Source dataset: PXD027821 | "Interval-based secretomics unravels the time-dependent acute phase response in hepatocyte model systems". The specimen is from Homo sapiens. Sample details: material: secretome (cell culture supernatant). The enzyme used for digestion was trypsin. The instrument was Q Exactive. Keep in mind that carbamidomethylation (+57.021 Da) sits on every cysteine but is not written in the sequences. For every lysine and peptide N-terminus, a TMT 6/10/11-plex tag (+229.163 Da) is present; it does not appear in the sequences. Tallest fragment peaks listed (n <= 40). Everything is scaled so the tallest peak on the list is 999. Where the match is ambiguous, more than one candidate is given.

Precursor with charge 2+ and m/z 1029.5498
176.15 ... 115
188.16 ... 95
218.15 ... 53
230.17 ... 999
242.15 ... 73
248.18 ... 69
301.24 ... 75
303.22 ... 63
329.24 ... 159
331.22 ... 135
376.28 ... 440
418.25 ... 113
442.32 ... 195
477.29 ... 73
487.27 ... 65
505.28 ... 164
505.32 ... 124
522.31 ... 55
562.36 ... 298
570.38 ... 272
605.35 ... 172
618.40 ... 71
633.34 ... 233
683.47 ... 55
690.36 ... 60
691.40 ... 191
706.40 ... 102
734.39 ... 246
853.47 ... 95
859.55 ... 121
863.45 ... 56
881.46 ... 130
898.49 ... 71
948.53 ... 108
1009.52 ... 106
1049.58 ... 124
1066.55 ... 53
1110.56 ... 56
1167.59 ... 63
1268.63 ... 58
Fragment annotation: 376.28 -> y_1 +K, 562.36 -> y_2 +W, 691.40 -> y_3 +E, 948.53 -> y_6 +GTV, 1049.58 -> y_7 +T, 331.22 -> b_1 +T, 418.25 -> b_2 +S, 505.28 -> b_3 +S, 633.34 -> b_4 +Q, 734.39 -> b_5 +T, 881.46 -> b_6 +F, 1009.52 -> b_7 +Q, 1110.56 -> b_8 +T, 1167.59 -> b_9 +G, 1268.63 -> b_10 +T, 487.27 -> b_3-H2O, 863.45 -> b_6-H2O, 303.22 -> a_1, 477.29 -> a_3, 605.35 -> a_4, 706.40 -> a_5, 853.47 -> a_6, 230.17 -> cleaved tag
Matches:
1) TSSQTFQTGTVEWK (very high)
Calculated monoisotopic mass: 2057.0835 Da | Error: +0.7 ppm | Intensity explained: 70% | Cleavages seen: 13 of 13 | Protein: Peptide-N(4)-(N-acetyl-beta-glucosaminyl)asparagine amidase (NGLY1, Q96IV0) | Position in protein: 571-584 | Measured neutral mass: 2057.085 Da | Order taken from the database: none